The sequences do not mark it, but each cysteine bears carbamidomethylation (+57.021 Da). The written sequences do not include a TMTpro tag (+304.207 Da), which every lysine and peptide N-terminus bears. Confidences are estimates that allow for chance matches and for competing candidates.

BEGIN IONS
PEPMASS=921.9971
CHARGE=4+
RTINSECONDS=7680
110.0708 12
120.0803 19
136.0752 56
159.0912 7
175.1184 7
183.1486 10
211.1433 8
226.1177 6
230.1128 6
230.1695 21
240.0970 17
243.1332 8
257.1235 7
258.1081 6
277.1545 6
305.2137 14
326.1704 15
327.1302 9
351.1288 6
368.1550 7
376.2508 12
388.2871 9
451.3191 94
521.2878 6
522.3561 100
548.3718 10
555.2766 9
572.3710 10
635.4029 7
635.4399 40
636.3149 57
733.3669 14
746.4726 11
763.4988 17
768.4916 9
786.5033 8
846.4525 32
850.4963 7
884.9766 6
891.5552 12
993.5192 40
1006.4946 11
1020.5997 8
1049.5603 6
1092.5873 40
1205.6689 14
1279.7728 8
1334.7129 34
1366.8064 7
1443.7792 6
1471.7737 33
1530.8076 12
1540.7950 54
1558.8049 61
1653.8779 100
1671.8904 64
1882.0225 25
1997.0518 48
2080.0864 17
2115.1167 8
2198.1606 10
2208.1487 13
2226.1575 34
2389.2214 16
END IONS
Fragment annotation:
451.3191 → y1
522.3561 → y2
635.4399 → y3
763.4988 → y4
891.5552 → y5
1020.5997 → y6
521.2878 → b2
636.3149 → b3
733.3669 → b4
846.4525 → b5
993.5192 → b6
1092.5873 → b7
1205.6689 → b8
1334.7129 → b9
1471.7737 → b10
1558.8049 → b11
1671.8904 → b12
884.9766 → b13^2
1882.0225 → b14
1997.0518 → b15
1049.5603 → b16^2
2226.1575 → b17
2389.2214 → b18
746.4726 → y4-NH3
1540.7950 → b11-H2O
1653.8779 → b12-H2O
2080.0864 → b16-H2O
2208.1487 → b17-H2O
1443.7792 → a10
1530.8076 → a11
2198.1606 → a17
183.1486 → PL-CO internal
211.1433 → PL internal
230.1128 → TQ internal
240.0970 → EQ-H2O internal
243.1332 → LE internal
257.1235 → QQ internal
258.1081 → EQ internal
277.1545 → YL internal
326.1704 → DPL internal
555.2766 → PIDTQ internal
110.0708 → imm H
120.0803 → imm F
136.0752 → imm Y
305.2137 → cleaved tag
Candidates:
1. SEDPLFVLEHSLPIDTQYYLEQQLAK	0.99
Mods: only the fixed ones; Theoretical neutral mass: 3683.9584 Da; Mass error: +0.2 ppm; Intensity explained: 88%; Protein match: DNA polymerase delta catalytic subunit (Pold1, P52431); Position in protein: 937-962; Organism: Mus musculus; Order taken from the database: S1-E2, Y19-L20

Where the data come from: Taxonomy: Mus musculus. The proteins underwent trypsin digestion. The data come from Orbitrap Fusion Lumos.